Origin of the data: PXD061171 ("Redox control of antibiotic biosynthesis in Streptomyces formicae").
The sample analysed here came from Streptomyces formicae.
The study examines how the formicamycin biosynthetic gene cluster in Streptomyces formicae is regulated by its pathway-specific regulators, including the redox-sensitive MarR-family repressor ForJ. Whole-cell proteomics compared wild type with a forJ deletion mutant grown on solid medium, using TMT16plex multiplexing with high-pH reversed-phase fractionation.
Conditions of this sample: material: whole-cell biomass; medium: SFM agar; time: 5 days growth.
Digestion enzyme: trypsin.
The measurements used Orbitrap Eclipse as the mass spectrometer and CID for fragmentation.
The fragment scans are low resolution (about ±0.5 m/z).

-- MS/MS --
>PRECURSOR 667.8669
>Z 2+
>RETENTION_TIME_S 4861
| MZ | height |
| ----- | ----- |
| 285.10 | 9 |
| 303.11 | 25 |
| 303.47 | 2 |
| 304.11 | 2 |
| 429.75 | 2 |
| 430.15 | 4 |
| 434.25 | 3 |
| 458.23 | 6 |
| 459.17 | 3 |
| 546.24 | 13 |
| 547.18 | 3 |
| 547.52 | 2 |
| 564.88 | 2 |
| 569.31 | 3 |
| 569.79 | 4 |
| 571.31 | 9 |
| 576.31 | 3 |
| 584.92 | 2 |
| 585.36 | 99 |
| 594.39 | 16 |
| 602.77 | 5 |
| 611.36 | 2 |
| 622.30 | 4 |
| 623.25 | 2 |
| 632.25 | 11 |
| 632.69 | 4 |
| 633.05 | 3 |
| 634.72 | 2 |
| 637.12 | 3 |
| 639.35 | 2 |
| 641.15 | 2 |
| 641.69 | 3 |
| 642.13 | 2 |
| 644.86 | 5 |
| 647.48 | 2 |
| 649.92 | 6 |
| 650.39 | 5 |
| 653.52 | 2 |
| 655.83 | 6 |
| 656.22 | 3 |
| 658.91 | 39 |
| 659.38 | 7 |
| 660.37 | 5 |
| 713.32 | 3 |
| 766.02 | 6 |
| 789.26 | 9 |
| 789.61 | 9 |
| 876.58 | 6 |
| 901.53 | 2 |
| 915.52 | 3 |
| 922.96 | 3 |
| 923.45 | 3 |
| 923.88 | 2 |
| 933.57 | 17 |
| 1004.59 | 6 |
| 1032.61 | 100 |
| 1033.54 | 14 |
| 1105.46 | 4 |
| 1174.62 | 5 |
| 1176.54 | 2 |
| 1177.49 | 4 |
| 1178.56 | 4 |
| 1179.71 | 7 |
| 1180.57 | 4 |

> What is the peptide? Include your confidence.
{"(tmtpro)-ELLESGVHF": "99%"}

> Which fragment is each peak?
285.10 (y(2)-H2O), 303.11 (y(2)), 434.25 (b(1)), 546.24 (y(5)), 547.52 (b(2)), 585.36 (b(8)++), 632.25 (a(3)), 658.91 (precursor-H2O++), 789.26 (b(4)), 876.58 (b(5)), 901.53 (y(8)), 915.52 (b(6)-H2O), 933.57 (b(6)), 1032.61 (b(7)), 1033.54 (b(7) isotope)

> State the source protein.
Small ribosomal subunit protein uS2 (rpsB, A0A291QG86), residues 8 to 16.

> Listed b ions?
b1, b2, b4, b5, b6, b7 and b8.

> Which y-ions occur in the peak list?
y2, y5 and y8.